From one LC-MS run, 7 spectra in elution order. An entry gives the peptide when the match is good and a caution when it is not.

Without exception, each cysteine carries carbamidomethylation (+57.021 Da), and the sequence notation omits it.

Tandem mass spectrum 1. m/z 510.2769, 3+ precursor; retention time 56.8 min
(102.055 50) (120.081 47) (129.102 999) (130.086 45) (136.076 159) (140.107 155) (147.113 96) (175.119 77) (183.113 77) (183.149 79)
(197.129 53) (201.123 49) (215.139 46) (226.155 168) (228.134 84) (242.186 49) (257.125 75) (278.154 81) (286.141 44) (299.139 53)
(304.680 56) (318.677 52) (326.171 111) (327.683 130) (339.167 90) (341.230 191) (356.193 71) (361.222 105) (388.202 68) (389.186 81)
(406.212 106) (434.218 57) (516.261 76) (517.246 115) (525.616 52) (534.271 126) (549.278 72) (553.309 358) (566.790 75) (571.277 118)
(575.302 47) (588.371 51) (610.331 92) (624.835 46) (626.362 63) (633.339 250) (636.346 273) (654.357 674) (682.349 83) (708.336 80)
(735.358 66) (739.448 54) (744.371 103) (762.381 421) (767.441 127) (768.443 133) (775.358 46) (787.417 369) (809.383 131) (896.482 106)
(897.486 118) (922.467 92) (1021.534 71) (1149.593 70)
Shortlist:
- RK(prop)PDTIEVQQMK [90%]
Precursor neutral mass: 1527.809 Da
Fragment annotation: 102.055 Imm-E, 129.102 y1-H2O, 130.086 y1-NH3, 147.113 y1, 197.129 internal-TI-H2O, 215.139 internal-TI, 228.134 internal-VQ, 257.125 internal-QQ, 278.154 y2, 318.677 b5-H2O^2, 327.683 b5^2, 341.230 b2, 356.193 internal-VQQ, 388.202 y3-H2O, 389.186 y3-NH3, 406.212 y3, 516.261 y4-H2O, 517.246 y4-NH3, 534.271 y4, 553.309 b4, 626.362 a5, 633.339 y5, 636.346 b5-H2O, 654.357 b5, 739.448 a6, 744.371 y6-H2O, 762.381 y6, 767.441 b6, 896.482 b7, 897.486 b7 iso1

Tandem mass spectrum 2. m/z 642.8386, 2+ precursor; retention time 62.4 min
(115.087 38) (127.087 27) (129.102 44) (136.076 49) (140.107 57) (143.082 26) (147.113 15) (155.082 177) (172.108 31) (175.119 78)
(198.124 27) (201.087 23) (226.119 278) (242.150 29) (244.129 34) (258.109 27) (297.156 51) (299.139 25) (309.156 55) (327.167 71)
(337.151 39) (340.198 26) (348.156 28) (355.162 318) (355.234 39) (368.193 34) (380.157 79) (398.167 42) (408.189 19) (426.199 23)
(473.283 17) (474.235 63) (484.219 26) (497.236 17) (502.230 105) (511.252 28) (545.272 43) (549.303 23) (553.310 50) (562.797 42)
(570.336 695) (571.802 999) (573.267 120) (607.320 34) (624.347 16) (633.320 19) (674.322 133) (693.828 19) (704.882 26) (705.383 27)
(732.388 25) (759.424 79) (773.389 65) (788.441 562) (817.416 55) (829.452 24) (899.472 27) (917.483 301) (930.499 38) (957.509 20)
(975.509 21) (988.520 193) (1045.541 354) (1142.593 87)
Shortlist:
- AAPGAEFAPNK(prop)R [90%]
Protein: Non-POU domain-containing octamer-binding protein (NONO, Q15233); Organism: Homo sapiens; Precursor neutral mass: 1283.663 Da
Fragment annotation: 115.087 a2, 127.087 internal-PG-CO, 143.082 b2, 155.082 internal-PG, 175.119 y1, 201.087 internal-AE, 226.119 internal-APG, 258.109 internal-GAE, 297.156 b4, 340.198 a5, 348.156 internal-AEF, 355.162 internal-PGAE, 368.193 b5, 473.283 y3, 497.236 b6, 502.230 internal-PGAEF, 553.310 y4-NH3, 562.797 y10-H2O^2, 570.336 y4, 571.802 y10^2, 573.267 internal-PGAEFA, 607.320 y11^2, 624.347 y5-NH3, 788.441 y6, 899.472 y7-H2O, 917.483 y7, 988.520 y8, 1045.541 y9, 1142.593 y10

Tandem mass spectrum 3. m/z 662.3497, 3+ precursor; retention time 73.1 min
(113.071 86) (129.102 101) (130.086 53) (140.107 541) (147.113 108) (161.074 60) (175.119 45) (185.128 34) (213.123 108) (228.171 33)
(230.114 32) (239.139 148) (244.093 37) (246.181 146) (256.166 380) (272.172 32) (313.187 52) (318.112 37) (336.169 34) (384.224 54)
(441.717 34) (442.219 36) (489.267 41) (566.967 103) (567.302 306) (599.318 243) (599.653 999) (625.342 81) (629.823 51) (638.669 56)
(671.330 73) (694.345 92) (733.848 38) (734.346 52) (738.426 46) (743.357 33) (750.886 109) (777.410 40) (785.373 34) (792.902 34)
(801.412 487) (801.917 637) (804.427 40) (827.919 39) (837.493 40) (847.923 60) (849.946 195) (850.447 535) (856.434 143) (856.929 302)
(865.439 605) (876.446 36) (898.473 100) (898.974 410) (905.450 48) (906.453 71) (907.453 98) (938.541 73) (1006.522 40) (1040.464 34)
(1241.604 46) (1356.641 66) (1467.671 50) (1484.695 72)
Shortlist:
- AK(prop)QTLENERGELANEVK [90%]
Protein: Myosin-9 (MYH9, P35579); Organism: Homo sapiens; Precursor neutral mass: 1984.027 Da
Fragment annotation: 129.102 y1-H2O, 130.086 y1-NH3, 147.113 y1, 228.171 a2, 239.139 b2-NH3, 246.181 y2, 256.166 b2, 384.224 b3, 489.267 y4, 629.823 y11^2, 638.669 y16^3, 694.345 y12^2, 750.886 y13^2, 792.902 y14-NH3^2, 801.412 y14^2, 801.917 y14^2 iso1, 856.434 y15-H2O^2, 856.929 y15-NH3^2, 865.439 y15^2, 1241.604 y11-NH3

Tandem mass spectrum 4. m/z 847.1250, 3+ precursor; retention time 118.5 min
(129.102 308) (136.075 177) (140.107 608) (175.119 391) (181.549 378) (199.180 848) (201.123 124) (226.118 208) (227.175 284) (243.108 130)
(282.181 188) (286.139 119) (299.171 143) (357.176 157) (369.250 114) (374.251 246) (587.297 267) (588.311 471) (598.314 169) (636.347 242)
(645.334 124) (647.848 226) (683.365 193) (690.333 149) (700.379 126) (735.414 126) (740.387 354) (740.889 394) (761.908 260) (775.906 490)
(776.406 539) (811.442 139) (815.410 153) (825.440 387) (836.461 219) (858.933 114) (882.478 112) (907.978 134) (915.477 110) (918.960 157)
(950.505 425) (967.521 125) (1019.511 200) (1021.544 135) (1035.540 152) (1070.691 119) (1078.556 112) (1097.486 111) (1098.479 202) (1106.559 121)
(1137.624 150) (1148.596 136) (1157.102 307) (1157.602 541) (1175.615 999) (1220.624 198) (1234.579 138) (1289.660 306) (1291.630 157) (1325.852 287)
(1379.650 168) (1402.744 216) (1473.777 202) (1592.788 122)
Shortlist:
- LIGDAAK(prop)NQVALNPQNTVFDAKR [85%]
Protein: Heat shock 70 kDa protein 1A (HSPA1A, P0DMV8); Organism: Homo sapiens; Precursor neutral mass: 2538.353 Da
Fragment annotation: 175.119 y1, 199.180 a2, 201.123 internal-TV, 226.118 internal-PQ, 227.175 b2, 243.108 internal-NQ, 286.139 internal-IGD, 299.171 internal-K(prop)N, 357.176 internal-IGDA, 374.251 y3, 588.311 y10^2, 636.347 y5, 645.334 y11^2, 735.414 y6, 836.461 y7, 907.978 y16^2, 950.505 y8, 967.521 b9, 1078.556 y9, 1137.624 b11, 1148.596 y21-NH3^2, 1157.102 y21^2, 1157.602 y10-H2O, 1175.615 y10, 1289.660 y11, 1402.744 y12, 1473.777 y13

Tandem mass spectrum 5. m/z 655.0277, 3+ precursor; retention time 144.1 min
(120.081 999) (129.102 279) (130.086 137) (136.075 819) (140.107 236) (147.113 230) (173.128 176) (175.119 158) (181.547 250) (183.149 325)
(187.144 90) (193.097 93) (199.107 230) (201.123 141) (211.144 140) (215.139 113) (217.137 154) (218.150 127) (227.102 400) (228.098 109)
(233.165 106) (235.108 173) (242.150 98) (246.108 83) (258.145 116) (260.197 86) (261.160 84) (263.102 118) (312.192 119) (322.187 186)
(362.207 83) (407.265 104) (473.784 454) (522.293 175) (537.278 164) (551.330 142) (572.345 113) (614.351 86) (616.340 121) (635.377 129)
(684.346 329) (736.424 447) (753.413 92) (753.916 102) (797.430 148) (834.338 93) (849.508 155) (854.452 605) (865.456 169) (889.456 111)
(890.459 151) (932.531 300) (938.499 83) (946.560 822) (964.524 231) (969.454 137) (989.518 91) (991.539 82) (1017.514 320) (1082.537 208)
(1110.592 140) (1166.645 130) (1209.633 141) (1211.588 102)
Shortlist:
- K(prop)HSQFIGYPITLFVEK [90%]
Precursor neutral mass: 1962.061 Da
Fragment annotation: 120.081 Imm-F, 129.102 y1-H2O, 130.086 y1-NH3, 136.075 Imm-Y, 147.113 y1, 183.149 internal-PI-CO, 187.144 internal-IT-CO, 211.144 internal-PI, 215.139 internal-IT, 233.165 internal-FI-CO, 258.145 y2-H2O, 261.160 internal-FI, 312.192 internal-PIT, 322.187 b2, 362.207 internal-TLF, 473.784 y8^2, 522.293 y4, 537.278 b4, 572.345 internal-PITLF, 635.377 y5, 684.346 b5, 736.424 y6, 797.430 b6, 849.508 y7, 854.452 b7, 946.560 y8, 989.518 a8, 1017.514 b8, 1166.645 y10, 1209.633 b10-H2O

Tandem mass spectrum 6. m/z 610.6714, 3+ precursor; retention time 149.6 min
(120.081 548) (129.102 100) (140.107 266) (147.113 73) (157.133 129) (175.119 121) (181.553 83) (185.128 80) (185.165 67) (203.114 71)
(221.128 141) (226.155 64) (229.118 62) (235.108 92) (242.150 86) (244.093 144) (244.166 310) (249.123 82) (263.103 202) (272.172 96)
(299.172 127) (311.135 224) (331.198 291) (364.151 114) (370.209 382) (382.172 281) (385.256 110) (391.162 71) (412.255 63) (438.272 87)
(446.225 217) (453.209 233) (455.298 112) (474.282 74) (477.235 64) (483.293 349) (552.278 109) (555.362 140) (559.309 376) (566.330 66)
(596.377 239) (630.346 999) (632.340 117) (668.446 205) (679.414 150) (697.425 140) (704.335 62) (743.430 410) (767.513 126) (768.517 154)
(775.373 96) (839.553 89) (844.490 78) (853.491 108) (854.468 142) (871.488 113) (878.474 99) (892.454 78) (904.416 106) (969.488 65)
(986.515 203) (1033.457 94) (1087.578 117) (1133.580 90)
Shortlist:
- AGGK(prop)ILTFDQLALDSPK [85%]
Protein: Large ribosomal subunit protein eL18 (RPL18, Q07020); Organism: Homo sapiens; Precursor neutral mass: 1828.992 Da
Fragment annotation: 120.081 Imm-F, 129.102 y1-H2O, 147.113 y1, 157.133 internal-LA-CO, 185.128 internal-LA, 221.128 internal-TF-CO, 226.155 y2-H2O, 229.118 internal-LD, 235.108 internal-FD-CO, 242.150 b5^2, 244.093 internal-DQ, 244.166 y2, 249.123 internal-TF, 263.103 internal-FD, 299.172 internal-GGK(prop), 331.198 y3, 364.151 internal-TFD, 370.209 b4, 391.162 internal-FDQ, 412.255 internal-GGK(prop)I, 446.225 y4, 455.298 a5, 477.235 internal-LTFD, 483.293 b5, 559.309 y5, 596.377 b6, 630.346 y6, 679.414 b7-H2O, 697.425 b7, 743.430 y7, 844.490 b8, 854.468 y8-NH3, 871.488 y8, 969.488 y9-NH3, 986.515 y9, 1087.578 b10, 1133.580 y10

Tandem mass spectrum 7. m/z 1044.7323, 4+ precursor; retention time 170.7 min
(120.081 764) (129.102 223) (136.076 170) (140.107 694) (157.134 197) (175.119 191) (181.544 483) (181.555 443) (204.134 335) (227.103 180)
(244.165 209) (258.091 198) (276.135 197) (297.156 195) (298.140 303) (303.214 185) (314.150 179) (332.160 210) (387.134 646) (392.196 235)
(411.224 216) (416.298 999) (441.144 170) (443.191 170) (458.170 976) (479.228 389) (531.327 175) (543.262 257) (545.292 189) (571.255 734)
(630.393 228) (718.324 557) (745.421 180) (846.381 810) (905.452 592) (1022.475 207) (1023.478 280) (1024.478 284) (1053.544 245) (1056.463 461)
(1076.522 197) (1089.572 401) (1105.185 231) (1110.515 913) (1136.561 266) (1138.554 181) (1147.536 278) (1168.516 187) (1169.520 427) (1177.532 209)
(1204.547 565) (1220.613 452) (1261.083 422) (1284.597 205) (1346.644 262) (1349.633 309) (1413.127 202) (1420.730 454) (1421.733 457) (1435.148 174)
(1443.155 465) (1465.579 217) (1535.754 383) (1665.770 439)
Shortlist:
- CPEALFQPSFLGMESCGIHETTFNSIM(ox)K(ac)CDVDIRK [30%]
Precursor neutral mass: 4174.900 Da
Fragment annotation: 120.081 Imm-F, 129.102 y1-H2O, 258.091 b2, 298.140 internal-PEA, 303.214 y2, 314.150 internal-PSF-H2O, 332.160 internal-PSF, 387.134 b3, 411.224 internal-PEAL, 416.298 y3, 458.170 b4, 531.327 y4, 543.262 a5, 571.255 b5, 630.393 y5, 718.324 b6, 745.421 y6, 846.381 b7, 905.452 y7, 1076.522 y17^2, 1177.532 b10, 1435.148 y24-NH3^2, 1665.770 y28^2

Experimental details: The study's record names Escherichia coli and Homo sapiens. The sample: strain: A549; material: cells; treatment: 4% formaldehyde fixation; dose: 1 mM labeling reagent; time: 30 min labeling; medium: Ham's F-12K with 10% FBS. The peptides come from proteins digested with trypsin. Recorded with HCD fragmentation (instrument: Orbitrap Eclipse).